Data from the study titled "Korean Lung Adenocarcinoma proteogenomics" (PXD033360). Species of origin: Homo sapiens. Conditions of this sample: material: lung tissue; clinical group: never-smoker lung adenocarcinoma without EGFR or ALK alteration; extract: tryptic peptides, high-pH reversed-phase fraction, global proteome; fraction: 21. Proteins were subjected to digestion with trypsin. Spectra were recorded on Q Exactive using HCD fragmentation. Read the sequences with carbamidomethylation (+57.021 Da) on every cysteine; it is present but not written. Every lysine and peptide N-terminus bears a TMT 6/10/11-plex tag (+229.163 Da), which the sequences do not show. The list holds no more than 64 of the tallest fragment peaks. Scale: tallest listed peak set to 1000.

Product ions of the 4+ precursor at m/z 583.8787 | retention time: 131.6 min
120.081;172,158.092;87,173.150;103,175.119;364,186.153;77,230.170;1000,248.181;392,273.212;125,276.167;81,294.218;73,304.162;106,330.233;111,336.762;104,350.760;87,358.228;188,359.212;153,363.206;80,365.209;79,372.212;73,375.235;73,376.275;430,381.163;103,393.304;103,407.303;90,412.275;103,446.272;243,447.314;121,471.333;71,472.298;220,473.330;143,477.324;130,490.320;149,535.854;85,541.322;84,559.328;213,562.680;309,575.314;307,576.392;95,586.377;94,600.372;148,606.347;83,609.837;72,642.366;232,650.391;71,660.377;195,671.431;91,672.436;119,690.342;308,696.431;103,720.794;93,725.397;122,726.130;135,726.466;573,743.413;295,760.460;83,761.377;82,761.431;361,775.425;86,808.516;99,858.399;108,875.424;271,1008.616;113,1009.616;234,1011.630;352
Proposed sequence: KLLQEEVTKVTK
Reliability: highly likely, 90%
Mods: only the fixed ones
Calculated monoisotopic mass: 2331.4913 Da
Backbone bonds with an ion: 9 of 11
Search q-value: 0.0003
Species: Homo sapiens
Precursor neutral mass: 2331.486 Da
Order not shown by the fragments: V7-K9
Identified fragments:
120.081;172 = none,158.092;87 = none,173.150;103 = none,175.119;364 = none,186.153;77 = none,230.170;1000 = tag ion,248.181;392 = none,273.212;125 = none,276.167;81 = none,294.218;73 = b1 2+,304.162;106 = none,330.233;111 = none,336.762;104 = none,350.760;87 = b2 2+,358.228;188 = none,359.212;153 = none,363.206;80 = none,365.209;79 = none,372.212;73 = none,375.235;73 = none,376.275;430 = y1,381.163;103 = none,393.304;103 = none,407.303;90 = b3 2+,412.275;103 = none,446.272;243 = none,447.314;121 = none,471.333;71 = b4 2+,472.298;220 = none,473.330;143 = none,477.324;130 = y2,490.320;149 = none,535.854;85 = b5 2+,541.322;84 = none,559.328;213 = none,562.680;309 = none,575.314;307 = none,576.392;95 = y3,586.377;94 = b9 3+,600.372;148 = b6 2+,606.347;83 = none,609.837;72 = none,642.366;232 = none,650.391;71 = none,660.377;195 = none,671.431;91 = none,672.436;119 = none,690.342;308 = none,696.431;103 = y8 2+,720.794;93 = none,725.397;122 = none,726.130;135 = none,726.466;573 = none,743.413;295 = none,760.460;83 = y9 2+,761.377;82 = none,761.431;361 = none,775.425;86 = none,808.516;99 = none,858.399;108 = none,875.424;271 = none,1008.616;113 = none,1009.616;234 = none,1011.630;352 = none